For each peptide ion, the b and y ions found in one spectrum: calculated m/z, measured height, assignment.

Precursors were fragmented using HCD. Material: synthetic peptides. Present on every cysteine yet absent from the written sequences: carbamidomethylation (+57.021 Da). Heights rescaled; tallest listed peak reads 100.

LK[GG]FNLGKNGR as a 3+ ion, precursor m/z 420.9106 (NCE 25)
[175.12:3] [y1]; [232.14:3] [y2]; [237.64:3] [y4^2]
[266.15:8] [y5^2]; [322.70:6] [y6^2]; [346.18:26] [y3]
[356.23:6] [b2]; [379.72:7] [y7^2]; [453.25:100] [y8^2]
[474.28:12] [y4]; [503.30:2] [b3]; [531.30:34] [y5]
[574.32:76] [y9^2]; [617.34:12] [b4]; [644.38:9] [y6]
[730.42:3] [b5]; [758.43:5] [y7]; [787.45:3] [b6]
[905.50:5] [y8]

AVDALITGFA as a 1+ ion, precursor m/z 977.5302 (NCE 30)
[171.11:8] [b2]; [237.12:8] [y2]; [286.14:45] [b3]
[294.14:5] [y3]; [357.18:100] [b4]; [395.19:7] [y4]
[470.26:96] [b5]; [508.28:8] [y5]; [583.34:14] [b6]
[621.36:2] [y6]; [684.39:7] [b7]; [741.41:4] [b8]

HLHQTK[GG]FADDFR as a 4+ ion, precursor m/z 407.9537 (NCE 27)
[175.12:13] [y1]; [194.61:9] [b3^2]; [219.11:4] [y3^2]
[251.15:15] [b2]; [258.64:9] [b4^2]; [276.62:1] [y4^2]
[287.16:3] [b6^3]; [309.16:7] [b5^2]; [322.19:100] [y2]
[336.18:2] [b7^3]; [359.86:2] [b8^3]; [385.68:1] [y6^2]
[388.21:11] [b3]; [398.20:3] [b9^3]; [430.23:3] [b6^2]
[437.21:49] [y3]; [460.22:3] [y10^3]; [503.76:4] [b7^2]
[506.75:2] [y7^2]; [516.27:4] [b4]; [539.28:4] [b8^2]
[552.24:62] [y4]; [557.27:1] [y8^2]; [617.32:4] [b5]
[623.28:25] [y5]; [770.35:16] [y6]

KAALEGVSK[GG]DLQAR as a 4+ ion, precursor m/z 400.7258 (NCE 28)
[175.12:20] [y1]; [187.61:2] [y3^2]; [200.14:5] [b2]
[244.15:1] [y4^2]; [246.16:50] [y2]; [257.16:5] [b5^2]
[271.18:21] [b3]; [285.67:3] [b6^2]; [311.17:2] [y7^3]
[344.19:4] [y8^3]; [363.20:2] [y9^3]; [374.21:59] [y3]
[384.26:75] [b4]; [422.74:16] [y6^2]; [443.91:9] [y11^3]
[466.25:86] [y7^2]; [487.30:39] [y4]; [491.27:3] [y13^3]
[513.30:17] [b5]; [515.79:6] [y8^2]; [544.30:14] [y9^2]
[557.30:5] [b10^2]; [570.32:64] [b6]; [602.33:100] [y5]
[669.39:10] [b7]; [713.39:2] [b13^2]; [756.43:3] [b8]
[844.46:9] [y6]; [931.50:17] [y7]

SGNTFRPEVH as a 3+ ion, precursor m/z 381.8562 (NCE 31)
[145.06:16] [b2]; [156.08:100] [y1]; [255.15:17] [y2]
[259.10:2] [b3]; [319.17:3] [y5^2]; [392.71:6] [y6^2]
[443.23:10] [y7^2]; [481.24:7] [y4]; [500.25:5] [y8^2]
[528.76:9] [y9^2]; [637.34:4] [y5]; [784.41:9] [y6]
[885.46:6] [y7]

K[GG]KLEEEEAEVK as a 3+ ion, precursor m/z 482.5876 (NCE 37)
[147.11:65] [y1]; [242.67:2] [b3^2]; [246.18:100] [y2]
[371.24:21] [b2]; [371.71:2] [b5^2]; [375.22:21] [y3]
[446.26:72] [y4]; [484.32:25] [b3]; [575.30:60] [y5]
[613.37:22] [b4]; [704.35:33] [y6]; [742.41:20] [b5]
[833.39:18] [y7]; [871.45:8] [b6]; [962.43:6] [y8]
[1075.52:7] [y9]

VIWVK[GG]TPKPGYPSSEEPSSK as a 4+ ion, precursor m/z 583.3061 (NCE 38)
[147.11:31] [y1]; [213.16:19] [b2]; [234.14:22] [y2]
[321.18:13] [y3]; [399.24:11] [b3]; [418.23:100] [y4]
[474.22:16] [y9^2]; [547.27:19] [y5]; [632.79:6] [y12^2]
[676.31:13] [y6]; [763.35:32] [y7]; [850.38:35] [y8]
[947.43:42] [y9]; [1264.57:16] [y12]

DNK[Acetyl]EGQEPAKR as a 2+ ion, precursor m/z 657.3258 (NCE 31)
[175.12:26] [y1]; [230.08:4] [b2]; [303.21:4] [y2]
[400.18:63] [b3]; [471.30:58] [y4]; [529.23:11] [b4]
[542.79:32] [y9^2]; [599.81:30] [y10^2]; [600.35:29] [y5]
[728.40:12] [y6]; [785.43:100] [y7]; [843.35:4] [b7]
[914.47:75] [y8]; [1084.57:7] [y9]

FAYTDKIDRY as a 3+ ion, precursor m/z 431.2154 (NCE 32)
[182.08:11] [y1]; [219.11:27] [b2]; [338.18:36] [y2]
[347.70:26] [y5^2]; [405.21:24] [y6^2]; [453.21:56] [y3]
[455.74:100] [y7^2]; [537.27:73] [y8^2]; [566.29:100] [y4]
[572.79:58] [y9^2]; [694.39:74] [y5]; [809.42:86] [y6]
[910.46:87] [y7]; [1073.53:2] [y8]

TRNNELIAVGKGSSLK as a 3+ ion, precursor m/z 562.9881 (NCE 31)
[147.11:30] [y1]; [260.20:4] [y2]; [308.15:37] [b5^2]
[338.70:15] [y7^2]; [364.69:33] [b6^2]; [388.24:30] [y8^2]
[421.23:22] [b7^2]; [423.76:37] [y9^2]; [456.75:19] [b8^2]
[480.30:15] [y10^2]; [486.24:7] [b4]; [491.28:30] [y5]
[615.28:74] [b5]; [619.38:15] [y6]; [658.38:4] [y13^2]
[676.40:89] [y7]; [714.38:4] [b14^2]; [728.37:100] [b6]
[775.47:44] [y8]; [841.45:33] [b7]; [846.50:67] [y9]
[912.49:37] [b8]; [959.59:15] [y10]; [1011.56:11] [b9]

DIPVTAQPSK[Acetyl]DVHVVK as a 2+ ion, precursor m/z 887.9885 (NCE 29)
[147.11:4] [y1]; [229.12:7] [b2]; [246.18:6] [y2]
[326.17:17] [b3]; [345.25:5] [y3]; [425.24:5] [b4]
[482.31:14] [y4]; [525.80:5] [y9^2]; [526.29:8] [b5]
[581.38:6] [y5]; [589.83:2] [y10^2]; [597.32:3] [b6]
[675.87:8] [y12^2]; [696.40:5] [y6]; [725.38:4] [b7]
[773.93:43] [y14^2]; [953.54:4] [y8]; [1050.59:100] [y9]
[1178.65:10] [y10]; [1249.69:15] [y11]; [1350.74:19] [y12]
[1449.81:3] [y13]; [1546.86:4] [y14]

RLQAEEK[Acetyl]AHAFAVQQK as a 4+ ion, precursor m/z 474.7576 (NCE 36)
[147.11:58] [y1]; [199.63:21] [b3^2]; [270.19:96] [b2]
[275.17:22] [y2]; [398.25:100] [b3]; [464.75:11] [y8^2]
[469.29:67] [b4]; [500.27:5] [y9^2]; [502.30:7] [y4]
[553.29:9] [b9^2]; [573.34:8] [y5]; [585.32:8] [y10^2]
[588.81:6] [b10^2]; [598.33:21] [b5]; [649.85:7] [y11^2]
[720.40:19] [y6]; [727.37:7] [b6]; [791.44:22] [y7]
[999.54:15] [y9]

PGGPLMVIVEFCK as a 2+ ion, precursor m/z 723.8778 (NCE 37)
[147.11:21] [y1]; [155.08:50] [b2]; [212.10:73] [b3]
[307.14:100] [y2]; [309.16:25] [b4]; [422.24:57] [b5]
[454.21:85] [y3]; [553.28:51] [b6]; [583.25:54] [y4]
[652.35:39] [b7]; [682.32:57] [y5]; [765.43:21] [b8]
[795.41:58] [y6]; [864.50:7] [b9]; [894.48:59] [y7]
[993.54:5] [b10]; [1025.52:47] [y8]; [1138.60:14] [y9]
[1235.65:6] [y10]; [1292.67:5] [y11]; [1349.70:12] [y12]

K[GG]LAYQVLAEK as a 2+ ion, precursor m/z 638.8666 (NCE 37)
[147.11:56] [y1]; [276.16:45] [y2]; [347.19:98] [y3]
[356.23:29] [b2]; [359.70:7] [b5^2]; [427.27:51] [b3]
[460.28:100] [y4]; [559.34:44] [y5]; [590.33:13] [b4]
[687.40:19] [y6]; [718.39:22] [b5]; [817.46:24] [b6]
[850.47:37] [y7]; [921.50:94] [y8]; [930.54:3] [b7]
[1001.58:2] [b8]; [1034.59:29] [y9]